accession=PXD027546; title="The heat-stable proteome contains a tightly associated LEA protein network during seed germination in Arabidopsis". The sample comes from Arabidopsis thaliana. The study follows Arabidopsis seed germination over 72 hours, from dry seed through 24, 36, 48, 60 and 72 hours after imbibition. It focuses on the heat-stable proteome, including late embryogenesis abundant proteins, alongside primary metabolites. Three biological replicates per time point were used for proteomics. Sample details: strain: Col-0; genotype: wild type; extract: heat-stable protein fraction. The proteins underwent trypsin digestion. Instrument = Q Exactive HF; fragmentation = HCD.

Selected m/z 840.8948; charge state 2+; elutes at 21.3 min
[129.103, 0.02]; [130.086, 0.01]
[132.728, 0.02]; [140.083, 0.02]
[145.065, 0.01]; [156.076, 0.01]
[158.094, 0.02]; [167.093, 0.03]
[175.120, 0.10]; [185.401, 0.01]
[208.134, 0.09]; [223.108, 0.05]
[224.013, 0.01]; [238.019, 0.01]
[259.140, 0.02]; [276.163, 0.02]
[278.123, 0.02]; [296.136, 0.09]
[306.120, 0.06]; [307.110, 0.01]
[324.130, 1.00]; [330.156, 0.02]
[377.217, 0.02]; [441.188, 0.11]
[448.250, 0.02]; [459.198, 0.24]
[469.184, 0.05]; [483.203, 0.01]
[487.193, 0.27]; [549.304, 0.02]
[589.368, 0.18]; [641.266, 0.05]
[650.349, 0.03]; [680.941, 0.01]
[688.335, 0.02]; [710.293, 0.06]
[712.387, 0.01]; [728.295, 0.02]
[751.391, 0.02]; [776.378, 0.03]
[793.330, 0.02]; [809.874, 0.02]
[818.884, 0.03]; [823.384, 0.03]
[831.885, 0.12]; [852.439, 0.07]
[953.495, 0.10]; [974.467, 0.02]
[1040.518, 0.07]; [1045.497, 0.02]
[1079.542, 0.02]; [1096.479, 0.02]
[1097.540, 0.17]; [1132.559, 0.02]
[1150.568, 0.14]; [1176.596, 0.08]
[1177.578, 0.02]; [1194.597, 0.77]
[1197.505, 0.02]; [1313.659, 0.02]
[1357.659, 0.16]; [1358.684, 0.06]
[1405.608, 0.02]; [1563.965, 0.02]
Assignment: EH[Carbamidomethyl]YPGSTTTTTATTR
Estimated confidence: 0.35
Competing matches: [Carbamidomethyl]-EHYPGSTTTTTATTR (prob. 0.35)
The peaks do not settle the modification site.
Annotation, taking the likeliest candidate: 175.120 [y1+] | 276.163 [y2+] | 377.217 [y3+] | 448.250 [y4+] | 549.304 [y5+] | 650.349 [y6+] | 751.391 [y7+] | 852.439 [y8+] | 953.495 [y9+] | 1040.518 [y10+] | 1097.540 [y11+] | 1194.597 [y12+] | 1357.659 [y13+] | 776.378 [y14++] | 324.130 [b2+] | 487.193 [b3+] | 641.266 [b5+] | 728.295 [b6+] | 1405.608 [b13+] | 158.094 [y1-NH3+] | 259.140 [y2-NH3+] | 1079.542 [y11-H2O+] | 1176.596 [y12-H2O+] | 1177.578 [y12-NH3+] | 306.120 [b2-H2O+] | 469.184 [b3-H2O+] | 710.293 [b6-H2O+] | 296.136 [a2+] | 459.198 [a3+] | 831.885 [p-H2O++]